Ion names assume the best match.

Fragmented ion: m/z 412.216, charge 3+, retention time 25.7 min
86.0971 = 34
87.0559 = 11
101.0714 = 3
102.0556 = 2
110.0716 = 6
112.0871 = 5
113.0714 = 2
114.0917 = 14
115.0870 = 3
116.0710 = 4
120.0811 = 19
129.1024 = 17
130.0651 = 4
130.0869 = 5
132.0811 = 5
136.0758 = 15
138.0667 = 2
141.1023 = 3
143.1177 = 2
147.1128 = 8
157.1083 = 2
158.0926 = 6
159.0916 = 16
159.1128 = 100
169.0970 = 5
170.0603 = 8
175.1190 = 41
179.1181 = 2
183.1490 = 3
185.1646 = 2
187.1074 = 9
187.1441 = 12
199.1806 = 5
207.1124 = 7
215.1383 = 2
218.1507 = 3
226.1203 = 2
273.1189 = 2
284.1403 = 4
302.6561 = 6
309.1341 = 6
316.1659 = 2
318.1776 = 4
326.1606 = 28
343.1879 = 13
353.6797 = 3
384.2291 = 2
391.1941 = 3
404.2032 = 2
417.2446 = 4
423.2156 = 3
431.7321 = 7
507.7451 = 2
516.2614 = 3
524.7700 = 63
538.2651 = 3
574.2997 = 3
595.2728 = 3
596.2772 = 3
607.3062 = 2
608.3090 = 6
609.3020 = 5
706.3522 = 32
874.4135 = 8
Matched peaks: 175.1190 y1 +R, 391.1941 y3 +TD, 538.2651 y4 +F, 609.3020 y5 +A, 706.3522 y6 +P, 353.6797 y6^2, 431.7321 y7^2 +R, 524.7700 y8^2 +W, 574.2997 y9^2 +V, 187.1074 b2 +SV, 157.1083 y1-H2O, 158.0926 y1-NH3, 273.1189 y2-NH3, 423.2156 y7-NH3^2, 516.2614 y8-NH3^2, 169.0970 b2-H2O, 159.1128 a2, 316.1659 int(PAF), 343.1879 int(WR), 112.0871 R-NH3 immonium, 120.0811 F immonium, 159.0916 W immonium
Top hit: SVWRPAFTDR, near certain, 99%
PTMs: none
Chemical formula: C56H83N17O15
Theoretical neutral mass: 1233.6255 Da
Backbone bonds with an ion: 8 of 9
Protein: Epidermal growth factor receptor kinase (EmuJ_000203000, A0A087W156)
Residues: 287-296
Taxon: Echinococcus multilocularis
Observed mass: 1233.626 Da
Residues whose order the peaks leave open: T8-D9

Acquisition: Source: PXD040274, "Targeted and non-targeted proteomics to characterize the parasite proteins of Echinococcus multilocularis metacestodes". Sample origin: Echinococcus multilocularis. Recorded for this sample: material: metacestode vesicle tissue; method: nanoLC C18, Q Exactive, data-dependent label-free. enzyme=trypsin. Fragmentation | HCD.